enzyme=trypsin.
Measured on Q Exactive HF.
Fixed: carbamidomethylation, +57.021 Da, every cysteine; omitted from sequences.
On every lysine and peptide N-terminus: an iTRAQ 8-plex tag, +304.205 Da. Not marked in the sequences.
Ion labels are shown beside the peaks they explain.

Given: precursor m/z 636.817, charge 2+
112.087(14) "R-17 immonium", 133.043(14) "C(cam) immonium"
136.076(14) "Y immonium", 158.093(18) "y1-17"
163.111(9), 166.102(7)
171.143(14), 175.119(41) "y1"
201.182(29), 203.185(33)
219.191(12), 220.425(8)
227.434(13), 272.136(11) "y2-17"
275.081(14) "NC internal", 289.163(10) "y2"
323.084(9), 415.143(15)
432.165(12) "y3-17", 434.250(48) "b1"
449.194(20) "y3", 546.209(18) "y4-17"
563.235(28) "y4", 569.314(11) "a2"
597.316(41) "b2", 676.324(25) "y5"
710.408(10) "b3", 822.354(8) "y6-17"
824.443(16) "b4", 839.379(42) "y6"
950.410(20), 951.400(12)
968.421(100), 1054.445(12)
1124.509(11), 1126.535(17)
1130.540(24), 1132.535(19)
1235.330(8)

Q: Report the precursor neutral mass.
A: By the relation M = (m/z − 1.00728) × 2, M is 1271.619 Da.

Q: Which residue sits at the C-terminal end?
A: R, that is, arginine.

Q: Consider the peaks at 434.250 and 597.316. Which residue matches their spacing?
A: The difference is 163.066, which corresponds to tyrosine (Y), residue mass 163.063.

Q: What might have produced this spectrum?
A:
#1 EYINCNR: 99%

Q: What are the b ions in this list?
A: b1, b2, b3 and b4.

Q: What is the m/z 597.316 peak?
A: That peak, m/z 597.316, is b2: the first 2 residues (EY), charge 1+.